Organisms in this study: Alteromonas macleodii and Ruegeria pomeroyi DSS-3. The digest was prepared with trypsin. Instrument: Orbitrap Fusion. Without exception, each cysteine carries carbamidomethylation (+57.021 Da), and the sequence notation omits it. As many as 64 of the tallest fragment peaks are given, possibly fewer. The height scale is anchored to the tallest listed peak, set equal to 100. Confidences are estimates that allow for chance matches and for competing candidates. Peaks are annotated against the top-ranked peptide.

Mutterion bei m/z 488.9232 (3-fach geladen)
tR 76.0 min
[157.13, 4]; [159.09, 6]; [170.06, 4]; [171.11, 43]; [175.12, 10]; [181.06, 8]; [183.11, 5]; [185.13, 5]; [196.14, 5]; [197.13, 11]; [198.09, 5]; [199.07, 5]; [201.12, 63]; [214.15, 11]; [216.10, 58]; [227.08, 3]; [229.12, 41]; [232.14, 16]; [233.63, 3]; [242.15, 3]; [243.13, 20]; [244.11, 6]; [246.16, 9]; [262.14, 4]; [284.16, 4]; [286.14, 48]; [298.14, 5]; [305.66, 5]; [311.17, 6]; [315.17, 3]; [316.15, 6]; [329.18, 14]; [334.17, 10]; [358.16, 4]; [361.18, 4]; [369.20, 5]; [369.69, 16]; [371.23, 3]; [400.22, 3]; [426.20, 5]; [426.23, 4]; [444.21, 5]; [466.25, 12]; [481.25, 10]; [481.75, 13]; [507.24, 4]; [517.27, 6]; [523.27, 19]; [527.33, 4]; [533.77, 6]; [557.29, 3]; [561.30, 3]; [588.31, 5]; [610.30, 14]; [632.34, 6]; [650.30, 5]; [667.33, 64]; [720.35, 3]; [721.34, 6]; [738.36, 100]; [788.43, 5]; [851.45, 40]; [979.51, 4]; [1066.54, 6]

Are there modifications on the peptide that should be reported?
No reportable modification.

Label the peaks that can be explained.
* 738.36 = y8
* 667.33 = y7
* 201.12 = int. LS
* 216.10 = int. SQ
* 286.14 = b3
* 171.11 = b2
* 229.12 = int. LD
* 851.45 = y9
* 523.27 = y5
* 369.69 = y8^2+
* 232.14 = y2
* 329.18 = int. LSQ
* 610.30 = y6
* 481.75 = y10-17^2+
* 466.25 = y4
* 214.15 = int. QI-28
* 175.12 = y1
* 334.17 = y7^2+
* 481.25 = y10-18^2+
* 311.17 = int. LSQ-18
* 1066.54 = y11
* 533.77 = y11^2+
* 316.15 = int. DLS
* 721.34 = y8-17
* 305.66 = y6^2+
* 198.09 = int. SQ-18
* 298.14 = int. DLS-18
* 183.11 = int. LS-18
* 444.21 = int. DLSQ
* 185.13 = int. IA
* 369.20 = y3
* 650.30 = y7-17
* 262.14 = y5^2+
* 426.23 = y9^2+
* 979.51 = y10
* 157.13 = int. IA-28
* 242.15 = int. QI
* 233.63 = y4^2+
* 720.35 = y8-18
* 400.22 = int. SQIA

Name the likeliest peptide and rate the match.
GLDLSQIAGSGPHGR [high]
Probably mixed in: WGVALSDAR, charge 2, m/z 487.76; its peaks: b2 244.11, y2 246.16, y3 361.18, y5 561.30, y6 632.34, y8 788.43